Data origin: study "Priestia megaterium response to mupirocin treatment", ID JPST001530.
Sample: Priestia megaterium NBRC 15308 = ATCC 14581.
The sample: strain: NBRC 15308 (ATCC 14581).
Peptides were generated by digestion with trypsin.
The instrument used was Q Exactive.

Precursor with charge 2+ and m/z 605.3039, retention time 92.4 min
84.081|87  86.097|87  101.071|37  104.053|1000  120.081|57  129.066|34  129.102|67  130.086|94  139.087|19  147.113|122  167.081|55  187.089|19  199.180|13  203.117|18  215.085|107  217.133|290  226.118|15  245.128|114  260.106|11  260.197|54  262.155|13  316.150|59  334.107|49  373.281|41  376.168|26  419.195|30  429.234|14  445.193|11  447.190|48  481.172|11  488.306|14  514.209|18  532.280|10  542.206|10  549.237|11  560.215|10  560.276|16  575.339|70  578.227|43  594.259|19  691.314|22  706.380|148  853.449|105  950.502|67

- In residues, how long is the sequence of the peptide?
  11 residues in total.

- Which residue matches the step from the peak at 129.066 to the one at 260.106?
  Measured gap 131.040 versus residue mass 131.040: a match to methionine (M).

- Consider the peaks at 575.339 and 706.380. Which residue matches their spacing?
  The gap comes to 131.041. The residue that fits is methionine (M), residue mass 131.040.

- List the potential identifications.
  GAMPFMSDLIK, probability 99%

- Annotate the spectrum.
  84.08: immonium K-NH3 | 86.10: immonium L/I | 101.07: a2 | 104.05: immonium M | 120.08: immonium F | 129.07: b2 | 129.10: y1-H2O | 130.09: y1-NH3 | 147.11: y1 | 217.13: int. PF-CO | 245.13: int. PF | 260.11: b3 | 260.20: y2 | 316.15: int. SDL | 334.11: int. MSD | 373.28: y3 | 376.17: int. MPF | 429.23: int. SDLI | 447.19: int. MSDL | 481.17: int. FMSD | 488.31: y4 | 575.34: y5 | 578.23: int. PFMSD | 691.31: int. PFMSDL | 706.38: y6 | 853.45: y7 | 950.50: y8

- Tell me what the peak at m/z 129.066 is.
  At m/z 129.066 the ion is b2, which denotes the first 2 residues (GA), charge 1+.

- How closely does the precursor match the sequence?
  The error is -0.1 ppm relative to the theoretical m/z of 605.3040.

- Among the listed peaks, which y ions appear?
  y1, y2, y3, y4, y5, y6, y7 and y8.

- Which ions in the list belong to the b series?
  b2 and b3.